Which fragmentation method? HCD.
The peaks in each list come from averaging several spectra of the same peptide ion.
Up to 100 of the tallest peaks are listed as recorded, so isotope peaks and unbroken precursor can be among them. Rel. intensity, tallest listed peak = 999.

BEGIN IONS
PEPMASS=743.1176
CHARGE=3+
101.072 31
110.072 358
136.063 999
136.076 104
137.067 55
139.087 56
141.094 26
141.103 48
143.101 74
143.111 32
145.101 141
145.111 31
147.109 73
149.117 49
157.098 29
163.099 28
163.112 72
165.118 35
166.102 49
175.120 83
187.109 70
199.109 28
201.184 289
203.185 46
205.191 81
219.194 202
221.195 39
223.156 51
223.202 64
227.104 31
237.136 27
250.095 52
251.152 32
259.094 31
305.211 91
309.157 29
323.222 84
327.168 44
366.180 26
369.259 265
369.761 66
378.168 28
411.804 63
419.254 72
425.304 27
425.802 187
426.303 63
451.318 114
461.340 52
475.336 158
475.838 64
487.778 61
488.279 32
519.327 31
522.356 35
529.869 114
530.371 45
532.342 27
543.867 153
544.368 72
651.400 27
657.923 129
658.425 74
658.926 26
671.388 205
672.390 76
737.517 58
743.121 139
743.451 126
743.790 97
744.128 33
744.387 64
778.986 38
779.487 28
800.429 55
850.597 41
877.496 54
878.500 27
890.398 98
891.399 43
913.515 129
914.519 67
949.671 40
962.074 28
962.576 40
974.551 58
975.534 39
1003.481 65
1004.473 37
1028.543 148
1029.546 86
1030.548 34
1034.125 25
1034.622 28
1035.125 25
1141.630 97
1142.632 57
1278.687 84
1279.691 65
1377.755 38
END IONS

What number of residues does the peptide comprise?
It contains 14 residues.

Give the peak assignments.
175.12 y1+, 671.39 y6+, 800.43 y7+, 913.52 y8+, 1028.54 y9+, 1141.63 y10+, 1278.69 y11+, 1377.76 y12+, 737.52 b1+, 369.26 b1++, 850.60 b2+, 425.80 b2++, 949.67 b3+, 475.34 b3++, 543.87 b4++, 657.92 b6++, 778.99 b8++, 743.12 p+++, 309.16 internal PTQ-H2O, 327.17 internal PTQ, 366.18 internal HID, 101.07 Imm-Q, 110.07 Imm-H, 305.21 intact tag, 369.76 b1++ 13C, 426.30 b2++ 13C, 475.84 b3++ 13C, 544.37 b4++ 13C, 658.43 b6++ 13C, 658.93 b6++ 13C2, 672.39 y6+ 13C, 743.45 p+++ 13C, 743.79 p+++ 13C2, 744.13 p+++ 13C3, 779.49 b8++ 13C, 914.52 y8+ 13C, 1029.55 y9+ 13C, 1030.55 y9+ 13C2, 1142.63 y10+ 13C, 1279.69 y11+ 13C

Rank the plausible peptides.
(+304.21)-K(+304.21)IVHIDIEPTQIGR
Est. probability: 99%

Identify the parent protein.
Glyoxylate carboligase (gcl, P0AEP7), residues 297 to 310.

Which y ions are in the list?
y1, y6, y7, y8, y9, y10, y11 and y12.

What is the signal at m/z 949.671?
Ion: b3+. m/z: 949.671. Corresponds to the first 3 residues (KIV), charge 1+.

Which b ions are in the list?
b1, b2, b3, b4, b6 and b8.